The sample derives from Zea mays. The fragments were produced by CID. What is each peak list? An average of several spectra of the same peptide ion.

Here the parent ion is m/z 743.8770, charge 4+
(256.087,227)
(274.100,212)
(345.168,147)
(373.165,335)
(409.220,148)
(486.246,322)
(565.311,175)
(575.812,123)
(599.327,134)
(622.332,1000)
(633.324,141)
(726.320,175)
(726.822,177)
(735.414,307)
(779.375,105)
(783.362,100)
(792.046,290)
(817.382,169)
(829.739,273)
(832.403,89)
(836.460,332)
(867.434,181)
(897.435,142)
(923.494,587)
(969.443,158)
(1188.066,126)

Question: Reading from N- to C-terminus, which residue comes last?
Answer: Arginine [R].

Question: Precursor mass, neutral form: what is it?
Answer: M = (m/z − 1.00728) × 4 = 2971.479 Da.

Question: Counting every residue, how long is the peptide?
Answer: Peptide length = 29 residues.

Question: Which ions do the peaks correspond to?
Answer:
- b3-H2O, 256.087
- b3, 274.100
- a4, 345.168
- b4, 373.165
- y3, 409.220
- b5, 486.246
- y5, 565.311
- y12++, 575.812
- b6, 599.327
- y6, 622.332
- y13++, 633.324
- y7, 735.414
- y15++, 779.375
- y23+++, 792.046
- y24+++, 829.739
- y8, 836.460
- y25+++, 867.434
- y17++, 897.435
- y9, 923.494

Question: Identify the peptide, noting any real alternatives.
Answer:
1. GSEVILGDASHIHVYEN(deam)GGISTLGGVHPR	99%

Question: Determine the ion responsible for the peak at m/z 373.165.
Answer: The peak at m/z 373.165 belongs to b4, i.e. the first 4 residues (GSEV), charge 1+.